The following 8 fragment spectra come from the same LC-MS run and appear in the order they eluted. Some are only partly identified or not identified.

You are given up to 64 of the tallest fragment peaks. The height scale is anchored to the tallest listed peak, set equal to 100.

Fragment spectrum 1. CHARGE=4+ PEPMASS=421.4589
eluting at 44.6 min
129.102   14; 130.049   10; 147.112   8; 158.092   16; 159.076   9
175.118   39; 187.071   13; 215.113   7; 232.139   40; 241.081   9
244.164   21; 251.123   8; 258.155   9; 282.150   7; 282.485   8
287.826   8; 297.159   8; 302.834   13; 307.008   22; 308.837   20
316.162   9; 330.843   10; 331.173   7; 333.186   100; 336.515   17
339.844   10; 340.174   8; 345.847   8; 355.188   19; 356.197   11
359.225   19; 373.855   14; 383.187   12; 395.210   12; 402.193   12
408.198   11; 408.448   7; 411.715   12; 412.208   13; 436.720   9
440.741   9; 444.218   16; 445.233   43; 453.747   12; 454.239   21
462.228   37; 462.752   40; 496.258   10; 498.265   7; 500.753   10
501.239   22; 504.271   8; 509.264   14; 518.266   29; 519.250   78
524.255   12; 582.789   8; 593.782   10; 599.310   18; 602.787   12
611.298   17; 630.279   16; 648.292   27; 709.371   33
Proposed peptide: TRHEK(cam)PTQEGETGR
P(correct): 0.70
Peak labels: 333.186 y3; 519.250 y5; 445.233 b7-H2O^2; 232.139 y2; 175.118 y1; 462.228 y4; 709.371 b5; 518.266 b8^2; 648.292 y6; 501.239 y5-H2O; 454.239 b7^2; 355.188 b5^2; 611.298 b10^2; 444.218 y4-H2O; 158.092 y1-NH3; 630.279 y6-H2O; 509.264 b8-H2O^2; 187.071 int(EG); 395.210 b3; 524.255 b4; 602.787 b10-NH3^2; 496.258 a4; 316.162 y3-NH3; 159.076 int(TG); 258.155 b2; 345.847 b8^3; 582.789 b9^2; 251.123 y5-H2O^2; 215.113 y2-NH3

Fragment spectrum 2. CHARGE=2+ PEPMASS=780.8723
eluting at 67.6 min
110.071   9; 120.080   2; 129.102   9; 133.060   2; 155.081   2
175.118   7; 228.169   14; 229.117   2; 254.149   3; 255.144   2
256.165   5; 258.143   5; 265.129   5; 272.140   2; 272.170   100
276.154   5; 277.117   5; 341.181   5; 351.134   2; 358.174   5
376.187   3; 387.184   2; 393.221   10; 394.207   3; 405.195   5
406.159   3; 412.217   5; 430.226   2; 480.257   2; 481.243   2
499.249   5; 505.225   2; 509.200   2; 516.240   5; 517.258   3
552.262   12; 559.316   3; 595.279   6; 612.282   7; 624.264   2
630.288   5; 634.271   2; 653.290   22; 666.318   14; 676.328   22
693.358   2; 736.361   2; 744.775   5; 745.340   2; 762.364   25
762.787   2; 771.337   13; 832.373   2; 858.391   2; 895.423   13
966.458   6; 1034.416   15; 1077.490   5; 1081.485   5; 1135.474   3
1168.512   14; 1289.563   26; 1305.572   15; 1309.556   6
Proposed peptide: (cam)-VVHSDAPGEGAPDPR
P(correct): 0.50
Peak labels: 272.170 y2; 1289.563 b13; 653.290 y13^2; 1305.572 y13; 666.318 b6; 1168.512 y12; 228.169 a2; 895.423 y9; 393.221 b3; 129.102 a1; 110.071 Imm-H; 175.118 y1; 595.279 b5; 966.458 y10; 1077.490 b11; 256.165 b2; 1081.485 y11; 155.081 int(PG); 480.257 b4; 255.144 y2-NH3

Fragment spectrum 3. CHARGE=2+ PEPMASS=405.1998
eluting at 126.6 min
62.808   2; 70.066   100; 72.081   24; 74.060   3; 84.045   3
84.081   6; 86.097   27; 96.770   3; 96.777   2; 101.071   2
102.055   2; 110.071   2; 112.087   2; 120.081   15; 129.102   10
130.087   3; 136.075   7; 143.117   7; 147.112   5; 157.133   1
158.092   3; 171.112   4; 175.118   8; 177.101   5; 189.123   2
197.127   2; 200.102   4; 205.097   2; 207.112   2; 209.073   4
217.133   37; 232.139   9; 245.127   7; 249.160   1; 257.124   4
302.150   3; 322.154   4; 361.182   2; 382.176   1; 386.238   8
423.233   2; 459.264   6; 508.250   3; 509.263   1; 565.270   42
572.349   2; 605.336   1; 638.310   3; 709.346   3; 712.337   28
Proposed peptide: PFGFEGR
P(correct): 0.99
Peak labels: 70.066 Imm-P; 565.270 y5; 217.133 a2; 712.337 y6; 120.081 Imm-F; 232.139 y2; 175.118 y1; 245.127 b2; 177.101 int(FG-CO); 158.092 y1-NH3; 302.150 b3; 84.045 Imm-E-H2O; 508.250 y4; 205.097 int(FG); 112.087 Imm-R-NH3; 102.055 Imm-E; 361.182 y3

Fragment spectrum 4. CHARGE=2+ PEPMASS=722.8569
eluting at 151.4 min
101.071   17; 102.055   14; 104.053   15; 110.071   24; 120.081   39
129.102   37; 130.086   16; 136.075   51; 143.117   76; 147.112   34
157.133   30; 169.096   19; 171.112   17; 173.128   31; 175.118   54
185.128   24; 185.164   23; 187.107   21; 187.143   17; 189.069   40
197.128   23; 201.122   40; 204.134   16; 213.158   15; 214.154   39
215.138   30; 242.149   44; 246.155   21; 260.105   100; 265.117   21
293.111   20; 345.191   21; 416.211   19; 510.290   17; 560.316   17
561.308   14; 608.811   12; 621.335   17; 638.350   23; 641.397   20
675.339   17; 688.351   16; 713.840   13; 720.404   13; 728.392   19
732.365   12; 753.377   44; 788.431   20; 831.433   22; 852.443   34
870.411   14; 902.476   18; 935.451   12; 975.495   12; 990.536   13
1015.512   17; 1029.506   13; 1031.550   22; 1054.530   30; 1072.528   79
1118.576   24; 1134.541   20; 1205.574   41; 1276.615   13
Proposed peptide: MGAIGYVN(deam)QSYIK
P(correct): 0.98
Peak labels: 260.105 b3; 1072.528 y9; 136.075 Imm-Y; 753.377 y6; 242.149 int(GAI); 189.069 b2; 129.102 y1-H2O; 852.443 y7; 147.112 y1; 638.350 y5; 1015.512 y8; 101.071 Imm-Q; 510.290 y4; 130.086 y1-NH3; 104.053 Imm-M

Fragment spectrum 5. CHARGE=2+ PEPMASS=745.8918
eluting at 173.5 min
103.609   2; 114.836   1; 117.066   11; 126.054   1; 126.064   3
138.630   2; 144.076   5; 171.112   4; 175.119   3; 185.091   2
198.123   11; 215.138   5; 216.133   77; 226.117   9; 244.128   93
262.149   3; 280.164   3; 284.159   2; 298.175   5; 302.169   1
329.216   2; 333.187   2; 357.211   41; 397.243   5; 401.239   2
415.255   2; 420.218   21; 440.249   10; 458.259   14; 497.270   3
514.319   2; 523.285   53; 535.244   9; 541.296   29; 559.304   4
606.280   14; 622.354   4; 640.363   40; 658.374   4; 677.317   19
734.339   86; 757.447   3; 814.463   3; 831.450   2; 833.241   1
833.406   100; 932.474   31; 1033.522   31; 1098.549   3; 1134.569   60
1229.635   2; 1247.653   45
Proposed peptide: (cam)-SVITTVVGAADSASR
P(correct): 0.70
Peak labels: 833.406 y9; 244.128 b2; 734.339 y8; 216.133 a2; 1134.569 y12; 1247.653 y13; 357.211 b3; 640.363 b6-H2O; 1033.522 y11; 932.474 y10; 541.296 b5-H2O; 420.218 y4; 677.317 y7; 606.280 y6; 458.259 b4; 117.066 a1; 440.249 b4-H2O; 535.244 y5; 226.117 b2-H2O; 215.138 int(IT); 559.304 b5; 658.374 b6; 175.119 y1; 757.447 b7; 262.149 y2; 814.463 b8; 1229.635 b13; 401.239 int(TTVV); 333.187 y3; 284.159 int(TTV-H2O); 415.255 int(VITT); 329.216 a3; 302.169 int(TTV)

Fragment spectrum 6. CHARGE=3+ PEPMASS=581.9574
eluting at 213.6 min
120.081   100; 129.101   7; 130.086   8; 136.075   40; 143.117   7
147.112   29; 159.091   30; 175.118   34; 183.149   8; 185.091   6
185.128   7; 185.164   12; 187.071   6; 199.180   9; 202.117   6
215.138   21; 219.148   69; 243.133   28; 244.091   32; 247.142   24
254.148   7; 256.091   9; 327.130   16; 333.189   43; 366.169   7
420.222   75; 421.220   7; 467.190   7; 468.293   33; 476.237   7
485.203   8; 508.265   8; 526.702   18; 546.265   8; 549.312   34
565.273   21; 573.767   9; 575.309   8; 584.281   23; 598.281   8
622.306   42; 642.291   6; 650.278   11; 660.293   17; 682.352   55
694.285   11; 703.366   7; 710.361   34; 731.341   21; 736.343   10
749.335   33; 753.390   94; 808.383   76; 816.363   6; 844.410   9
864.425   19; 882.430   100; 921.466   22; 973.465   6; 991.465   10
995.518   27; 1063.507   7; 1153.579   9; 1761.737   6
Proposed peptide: FVN(deam)GTASALEAVYSWK
P(correct): 0.90
Peak labels: 882.430 y7; 120.081 Imm-F; 753.390 y6; 420.222 y3; 219.148 a2; 682.352 y5; 333.189 y2; 136.075 Imm-Y; 749.335 b8; 159.091 Imm-W; 147.112 y1; 243.133 int(LE); 995.518 y8; 247.142 b2; 731.341 b8-H2O; 565.273 y4-H2O; 215.138 int(LE-CO); 864.425 y7-H2O; 660.293 b7-H2O; 991.465 b10; 844.410 b9-H2O; 1153.579 y10; 130.086 y1-NH3; 129.101 y1-H2O; 185.128 int(AL); 973.465 b10-H2O

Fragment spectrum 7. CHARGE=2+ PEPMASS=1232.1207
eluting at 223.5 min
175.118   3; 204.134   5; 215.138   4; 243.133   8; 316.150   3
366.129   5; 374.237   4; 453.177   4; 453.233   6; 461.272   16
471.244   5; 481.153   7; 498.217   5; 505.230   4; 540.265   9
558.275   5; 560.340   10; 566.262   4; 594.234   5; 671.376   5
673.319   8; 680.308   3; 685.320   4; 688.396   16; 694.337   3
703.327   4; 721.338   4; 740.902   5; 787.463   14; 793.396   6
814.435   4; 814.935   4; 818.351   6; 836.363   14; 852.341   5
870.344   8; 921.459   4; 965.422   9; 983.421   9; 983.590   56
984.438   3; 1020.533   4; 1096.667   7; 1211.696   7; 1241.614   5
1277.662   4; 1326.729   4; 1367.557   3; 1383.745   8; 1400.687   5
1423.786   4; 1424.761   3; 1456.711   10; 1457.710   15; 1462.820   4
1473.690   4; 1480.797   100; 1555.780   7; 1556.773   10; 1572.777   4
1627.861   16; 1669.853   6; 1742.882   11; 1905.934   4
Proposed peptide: no reliable match

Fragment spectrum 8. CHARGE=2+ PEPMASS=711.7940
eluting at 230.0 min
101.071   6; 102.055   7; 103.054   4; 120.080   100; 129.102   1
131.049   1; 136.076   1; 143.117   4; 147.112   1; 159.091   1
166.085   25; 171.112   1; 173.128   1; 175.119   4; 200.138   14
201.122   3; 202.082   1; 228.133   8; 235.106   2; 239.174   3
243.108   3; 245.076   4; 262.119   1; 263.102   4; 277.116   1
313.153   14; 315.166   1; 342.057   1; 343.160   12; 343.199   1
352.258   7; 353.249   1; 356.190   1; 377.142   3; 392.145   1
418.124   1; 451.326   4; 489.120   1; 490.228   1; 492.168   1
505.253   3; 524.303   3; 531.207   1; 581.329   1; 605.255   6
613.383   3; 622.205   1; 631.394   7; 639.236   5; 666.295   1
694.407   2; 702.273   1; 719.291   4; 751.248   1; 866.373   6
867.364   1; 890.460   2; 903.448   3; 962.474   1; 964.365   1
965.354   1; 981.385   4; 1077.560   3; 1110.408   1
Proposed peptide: (cam)-AVDFDNFDEFF
P(correct): 0.65
Peak labels: 120.080 Imm-F; 166.085 y1; 313.153 y2; 200.138 a2; 343.160 b3; 228.133 b2; 102.055 Imm-E; 866.373 b7; 605.255 b5; 101.071 a1; 263.102 int(DF); 245.076 int(DE); 981.385 b8; 719.291 b6; 377.142 int(FDN); 235.106 int(DF-CO); 490.228 b4; 277.116 int(EF); 315.166 a3; 492.168 int(DFDN); 392.145 int(FDE); 262.119 int(NF); 702.273 b6-NH3; 964.365 b8-NH3

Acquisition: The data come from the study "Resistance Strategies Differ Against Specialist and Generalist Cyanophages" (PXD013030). Sample conditions: organism: Synechococcus; treatment: cyanophage infection. Digestion enzyme: trypsin. Instrument: Q Exactive; fragmentation: HCD.